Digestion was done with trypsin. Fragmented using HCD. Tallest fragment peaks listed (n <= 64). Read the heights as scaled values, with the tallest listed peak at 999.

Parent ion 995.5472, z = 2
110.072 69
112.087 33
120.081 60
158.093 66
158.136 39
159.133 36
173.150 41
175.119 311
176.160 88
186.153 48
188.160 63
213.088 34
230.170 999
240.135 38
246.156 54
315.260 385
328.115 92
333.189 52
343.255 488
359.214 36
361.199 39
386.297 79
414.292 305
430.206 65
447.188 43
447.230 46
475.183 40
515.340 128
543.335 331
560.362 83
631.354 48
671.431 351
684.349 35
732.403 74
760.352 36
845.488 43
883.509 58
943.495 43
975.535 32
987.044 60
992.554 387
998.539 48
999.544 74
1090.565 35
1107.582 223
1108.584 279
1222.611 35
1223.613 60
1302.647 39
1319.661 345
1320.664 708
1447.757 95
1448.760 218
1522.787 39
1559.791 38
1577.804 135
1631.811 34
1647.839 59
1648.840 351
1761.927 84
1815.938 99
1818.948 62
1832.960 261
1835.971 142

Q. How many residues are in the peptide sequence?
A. Length: 16 residues.

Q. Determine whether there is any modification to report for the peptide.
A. Yes. The peptide carries the following: a TMT 6/10/11-plex tag on K4.

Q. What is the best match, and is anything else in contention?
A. IAEK(tmt)PDDFLTALNSAR (confidence 0.99)

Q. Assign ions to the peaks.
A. 112.087 [immonium R-17], 120.081 [immonium F], 158.093 [y1-17], 175.119 [y1], 230.170 [intact tag], 246.156 [y2], 328.115 [internal PDD], 333.189 [y3], 430.206 [y4-17], 447.230 [y4], 475.183 [internal PDDF], 631.354 [y6], 671.431 [b4], 732.403 [y7], 845.488 [y8], 883.509 [b6], 975.535 [y9-17], 992.554 [y9], 998.539 [b7], 1090.565 [y10-17], 1107.582 [y10], 1108.584 [y10 13C], 1222.611 [y11], 1302.647 [y12-17], 1319.661 [y12]